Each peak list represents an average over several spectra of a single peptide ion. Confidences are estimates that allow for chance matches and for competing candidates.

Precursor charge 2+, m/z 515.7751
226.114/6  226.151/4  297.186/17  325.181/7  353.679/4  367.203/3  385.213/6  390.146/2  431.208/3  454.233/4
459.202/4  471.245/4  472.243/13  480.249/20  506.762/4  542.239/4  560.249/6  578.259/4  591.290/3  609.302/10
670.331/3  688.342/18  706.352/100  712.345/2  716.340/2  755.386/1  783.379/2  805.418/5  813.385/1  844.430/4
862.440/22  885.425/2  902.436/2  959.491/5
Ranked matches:
1) APGVPHSHTK, probability 99%
Intensity explained: 90%
Bond coverage: 8 of 9
Order not fixed by the main ion series: T9-K10
What each peak is:
m/z 226.114: b_3
m/z 297.186: a_4
m/z 325.181: b_4
m/z 353.679: y_6^2+
m/z 367.203: y_3-H2O
m/z 385.213: y_3
m/z 454.233: y_4-H2O
m/z 459.202: internal PHSH
m/z 471.245: y_9-H2O^2+
m/z 472.243: y_4
m/z 480.249: y_9^2+
m/z 506.762: p-H2O^2+
m/z 560.249: internal PHSHT
m/z 591.290: y_5-H2O
m/z 609.302: y_5
m/z 688.342: y_6-H2O
m/z 706.352: y_6
m/z 755.386: a_8
m/z 783.379: b_8
m/z 805.418: y_7
m/z 844.430: y_8-H2O
m/z 862.440: y_8
m/z 959.491: y_9

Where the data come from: The biological source of the sample is Zea mays. Fragmented using CID.